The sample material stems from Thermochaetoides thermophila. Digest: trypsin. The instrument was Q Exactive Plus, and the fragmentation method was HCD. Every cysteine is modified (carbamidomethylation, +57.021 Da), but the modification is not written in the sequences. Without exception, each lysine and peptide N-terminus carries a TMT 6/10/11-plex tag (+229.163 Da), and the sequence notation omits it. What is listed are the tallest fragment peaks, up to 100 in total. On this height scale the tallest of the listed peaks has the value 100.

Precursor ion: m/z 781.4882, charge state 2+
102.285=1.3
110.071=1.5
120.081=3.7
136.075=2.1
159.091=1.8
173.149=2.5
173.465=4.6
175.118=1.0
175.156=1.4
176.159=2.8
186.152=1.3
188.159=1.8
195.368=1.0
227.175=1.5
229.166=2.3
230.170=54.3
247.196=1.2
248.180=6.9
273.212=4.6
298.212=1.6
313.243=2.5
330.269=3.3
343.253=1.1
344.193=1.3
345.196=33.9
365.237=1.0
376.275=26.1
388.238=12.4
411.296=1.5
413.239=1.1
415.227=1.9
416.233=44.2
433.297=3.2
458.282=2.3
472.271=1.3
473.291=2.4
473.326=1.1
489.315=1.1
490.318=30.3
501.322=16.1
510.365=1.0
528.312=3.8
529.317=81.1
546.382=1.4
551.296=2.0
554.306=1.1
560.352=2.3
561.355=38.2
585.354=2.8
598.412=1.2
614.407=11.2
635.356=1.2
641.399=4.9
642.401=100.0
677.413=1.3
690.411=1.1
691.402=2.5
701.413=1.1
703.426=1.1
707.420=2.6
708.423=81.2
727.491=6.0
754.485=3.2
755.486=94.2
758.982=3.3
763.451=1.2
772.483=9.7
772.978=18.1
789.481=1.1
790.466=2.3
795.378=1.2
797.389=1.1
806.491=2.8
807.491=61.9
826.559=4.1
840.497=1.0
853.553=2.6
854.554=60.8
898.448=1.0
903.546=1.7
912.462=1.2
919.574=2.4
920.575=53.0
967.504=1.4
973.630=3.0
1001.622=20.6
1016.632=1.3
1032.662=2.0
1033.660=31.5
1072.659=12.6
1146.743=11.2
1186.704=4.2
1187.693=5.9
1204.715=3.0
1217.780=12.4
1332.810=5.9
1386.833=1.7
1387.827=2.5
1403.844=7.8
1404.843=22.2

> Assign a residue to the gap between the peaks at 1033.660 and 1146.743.
With a residue mass of 113.084, leucine or isoleucine (L/I) matches the gap of 113.083.

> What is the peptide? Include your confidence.
DALLLVFANK, 99%

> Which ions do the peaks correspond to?
y1 at 376.28 | y2 at 490.32 | y3 at 561.36 | y4 at 708.42 | y5 at 807.49 | y6 at 920.58 | y7 at 1033.66 | y8 at 1146.74 | y9 at 1217.78 | b1 at 345.20 | b2 at 416.23 | b3 at 529.32 | b4 at 642.40 | b5 at 755.49 | b6 at 854.55 | b7 at 1001.62 | b8 at 1072.66 | b9 at 1186.70 | y2-NH3 at 473.29 | y4-H2O at 690.41 | y4-NH3 at 691.40 | y5-NH3 at 790.47 | y6-NH3 at 903.55 | y7-NH3 at 1016.63 | a2 at 388.24 | a3 at 501.32 | a4 at 614.41 | a5 at 727.49 | a6 at 826.56 | a7 at 973.63 | p-H2O++ at 772.48 | p-NH3++ at 772.98 | LL internal at 227.18 | ALL internal at 298.21 | ALLL internal at 411.30 | imm. F at 120.08 | intact tag at 230.17

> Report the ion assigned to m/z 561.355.
It is y3 at m/z 561.355: the last 3 residues (ANK), charge 1+.